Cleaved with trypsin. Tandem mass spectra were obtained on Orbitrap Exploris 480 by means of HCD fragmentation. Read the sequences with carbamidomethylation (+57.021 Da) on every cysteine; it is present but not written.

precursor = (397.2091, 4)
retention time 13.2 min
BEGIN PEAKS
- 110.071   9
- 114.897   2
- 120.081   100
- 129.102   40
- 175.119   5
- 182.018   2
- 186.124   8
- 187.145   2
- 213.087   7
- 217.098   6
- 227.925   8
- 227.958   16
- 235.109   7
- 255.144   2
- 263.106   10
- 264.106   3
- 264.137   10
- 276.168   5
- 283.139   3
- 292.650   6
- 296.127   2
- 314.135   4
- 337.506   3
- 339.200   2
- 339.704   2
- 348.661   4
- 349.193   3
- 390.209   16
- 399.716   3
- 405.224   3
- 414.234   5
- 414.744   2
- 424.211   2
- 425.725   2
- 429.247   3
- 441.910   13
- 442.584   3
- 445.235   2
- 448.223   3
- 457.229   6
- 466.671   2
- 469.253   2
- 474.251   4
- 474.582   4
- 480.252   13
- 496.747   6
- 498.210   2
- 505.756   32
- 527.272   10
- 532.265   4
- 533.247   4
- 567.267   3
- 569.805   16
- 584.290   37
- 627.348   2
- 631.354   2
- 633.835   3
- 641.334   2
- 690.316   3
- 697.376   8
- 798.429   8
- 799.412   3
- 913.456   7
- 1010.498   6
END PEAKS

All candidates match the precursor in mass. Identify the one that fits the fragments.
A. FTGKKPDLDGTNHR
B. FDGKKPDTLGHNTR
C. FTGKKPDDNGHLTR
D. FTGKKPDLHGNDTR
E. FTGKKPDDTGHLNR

FDGKKPDTLGHNTR, listed as B. Counting the matched b and y ions gives 6 for A, 21 for B, 5 for C, 3 for D and 4 for E.

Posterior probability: 0.99
Peaks accounted for: 110.071 = Imm-H; 120.081 = Imm-F; 175.119 = y1; 186.124 = int(GK); 213.087 = int(PD); 235.109 = a2; 263.106 = b2; 264.137 = y4²⁺; 276.168 = y2; 292.650 = y5²⁺; 296.127 = int(PDT-H2O); 314.135 = int(PDT); 337.506 = y9³⁺; 349.193 = y6²⁺; 390.209 = y3; 399.716 = y7²⁺; 429.247 = int(DGKK); 441.910 = y12³⁺; 448.223 = b4; 457.229 = y8²⁺; 480.252 = y13³⁺; 496.747 = y9-H2O²⁺; 505.756 = y9²⁺; 527.272 = y4; 567.267 = y5-NH3; 569.805 = y10²⁺; 584.290 = y5; 697.376 = y6; 798.429 = y7; 913.456 = y8; 1010.498 = y9